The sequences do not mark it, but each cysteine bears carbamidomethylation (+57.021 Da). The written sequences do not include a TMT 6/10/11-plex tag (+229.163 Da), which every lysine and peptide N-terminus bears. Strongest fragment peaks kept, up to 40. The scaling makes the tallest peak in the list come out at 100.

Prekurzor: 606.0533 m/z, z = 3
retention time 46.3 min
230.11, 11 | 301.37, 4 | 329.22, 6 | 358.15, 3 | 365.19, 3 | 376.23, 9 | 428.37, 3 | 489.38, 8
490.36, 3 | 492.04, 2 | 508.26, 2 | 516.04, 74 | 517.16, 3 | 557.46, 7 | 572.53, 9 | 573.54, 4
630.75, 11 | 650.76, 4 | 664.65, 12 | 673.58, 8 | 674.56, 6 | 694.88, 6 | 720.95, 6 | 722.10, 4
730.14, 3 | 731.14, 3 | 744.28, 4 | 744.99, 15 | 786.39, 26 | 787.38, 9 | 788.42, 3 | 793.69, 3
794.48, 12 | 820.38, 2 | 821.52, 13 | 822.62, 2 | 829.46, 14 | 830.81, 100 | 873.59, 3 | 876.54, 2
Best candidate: VVENDKAILK, probability 0.99
PTMs: only the fixed ones; Molecular formula: C74[13C]12H149N16[15N]3O22; Calculated monoisotopic mass: 1815.1438 Da; Error: -3.2 ppm; Bond coverage: 7 of 9; From protein: ABC transporter domain-containing protein (PECAL_5P08800, A0A8J2SX72); Position in protein: 54-63; Organism: Pelagomonas calceolata; Residues the ladder does not order: N4-D5, A7-I8
Ions assigned: y1 = 376.23 | y2 = 489.38 | y4 = 673.58 | y5(2+) = 516.04 | y7(2+) = 630.75 | y8(2+) = 694.88 | b1 = 329.22 | b2 = 428.37 | b3 = 557.46 | b5 = 786.39 | b6(2+) = 572.53 | b8(2+) = 664.65 | b9(2+) = 720.95 | y2 isotope = 490.36 | b5 isotope = 787.38

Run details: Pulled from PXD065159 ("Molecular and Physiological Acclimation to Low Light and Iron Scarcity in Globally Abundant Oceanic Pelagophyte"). The sample is from Pelagomonas calceolata. The sample: strain: CCMP1756; material: cells; medium: Aquil synthetic seawater; mixed conditions: iron replete, deplete and resupply at high and low light, day and night, plus pooled reference; fraction: 3. For digestion, trypsin was used. The spectra come from LTQ Orbitrap Velos, and fragmentation was by CID. Fragment tolerance: 0.5 m/z.